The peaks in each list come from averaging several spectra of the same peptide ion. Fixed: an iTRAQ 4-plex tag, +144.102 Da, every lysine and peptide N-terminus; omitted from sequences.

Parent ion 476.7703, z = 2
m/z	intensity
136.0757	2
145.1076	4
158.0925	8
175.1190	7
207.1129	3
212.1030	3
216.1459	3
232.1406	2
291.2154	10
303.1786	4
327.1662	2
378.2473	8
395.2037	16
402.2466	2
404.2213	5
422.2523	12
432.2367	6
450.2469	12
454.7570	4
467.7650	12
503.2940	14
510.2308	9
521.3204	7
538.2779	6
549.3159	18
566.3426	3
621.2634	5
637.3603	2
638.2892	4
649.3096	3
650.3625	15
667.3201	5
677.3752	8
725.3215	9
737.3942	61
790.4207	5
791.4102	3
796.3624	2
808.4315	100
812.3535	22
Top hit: ASFVQTR, probability 0.99
Modified residues: only the fixed ones
Formula: C39[13C]3H69N12[15N]O12
Theoretical neutral mass: 951.5260 Da
Explained intensity: 46%
Backbone bonds with an ion: 6 of 6
Identified fragments:
- y1, 175.1190
- y3, 404.2213
- y4, 503.2940
- y5, 650.3625
- y6, 737.3942
- b1, 216.1459
- b2, 303.1786
- b3, 450.2469
- b4, 549.3159
- b5, 677.3752
- y1-NH3, 158.0925
- b3-H2O, 432.2367
- a3, 422.2523
- a4, 521.3204
- parent-H2O²⁺, 467.7650
- cleaved tag, 145.1076

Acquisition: organism=Plasmodium falciparum. MS/MS fragmentation: HCD.